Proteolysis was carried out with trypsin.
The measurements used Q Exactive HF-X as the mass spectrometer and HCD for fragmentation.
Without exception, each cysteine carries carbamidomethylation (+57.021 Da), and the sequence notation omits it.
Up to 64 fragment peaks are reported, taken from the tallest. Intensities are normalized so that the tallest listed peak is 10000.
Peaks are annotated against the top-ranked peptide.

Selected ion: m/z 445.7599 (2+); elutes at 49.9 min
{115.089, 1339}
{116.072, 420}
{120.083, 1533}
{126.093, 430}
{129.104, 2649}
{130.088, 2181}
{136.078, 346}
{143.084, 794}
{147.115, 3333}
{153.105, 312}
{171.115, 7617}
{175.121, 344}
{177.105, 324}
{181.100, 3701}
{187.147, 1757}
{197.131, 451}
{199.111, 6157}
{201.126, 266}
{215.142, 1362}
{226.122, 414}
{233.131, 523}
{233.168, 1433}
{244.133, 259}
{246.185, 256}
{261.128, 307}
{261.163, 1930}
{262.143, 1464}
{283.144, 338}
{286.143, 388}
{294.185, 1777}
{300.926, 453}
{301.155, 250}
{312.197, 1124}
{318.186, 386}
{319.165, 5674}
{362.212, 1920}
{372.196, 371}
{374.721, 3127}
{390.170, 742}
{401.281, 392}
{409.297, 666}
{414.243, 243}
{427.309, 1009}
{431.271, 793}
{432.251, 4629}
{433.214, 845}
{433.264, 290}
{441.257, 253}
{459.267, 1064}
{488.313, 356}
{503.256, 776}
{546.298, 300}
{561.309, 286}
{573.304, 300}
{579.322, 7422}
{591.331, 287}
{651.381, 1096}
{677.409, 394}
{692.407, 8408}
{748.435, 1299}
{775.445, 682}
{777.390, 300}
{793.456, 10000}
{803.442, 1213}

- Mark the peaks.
  y1 +K 147.115, y2 +D 262.143, y3 +G 319.165, y4 +I 432.251, y5 +F 579.322, y6 +I 692.407, y7 +T 793.456, b2 +PT 199.111, b3 +I 312.197, b4 +F 459.267, y1-H2O 129.104, y1-NH3 130.088, y2-H2O 244.133, y3-H2O 301.155, y4-H2O 414.243, y5-H2O 561.309, y7-H2O 775.445, b2-H2O 181.100, b3-H2O 294.185, b4-H2O 441.257, a2 171.115, a4 431.271, internal-TI-CO 187.147, internal-TI-H2O 197.131, internal-TI 215.142, internal-IF-CO 233.168, internal-IF 261.163, internal-IGD 286.143, internal-FIG 318.186, internal-TIF 362.212, internal-FIGD 433.214, immonium F 120.083

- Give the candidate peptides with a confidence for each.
    PTIFIGDK: very strong, 99%

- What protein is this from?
  Thioredoxin (CNY62_03225, A0A1D2L707, Brochothrix thermosphacta), residues 142 to 149 (other genes whose proteins hold it: 1).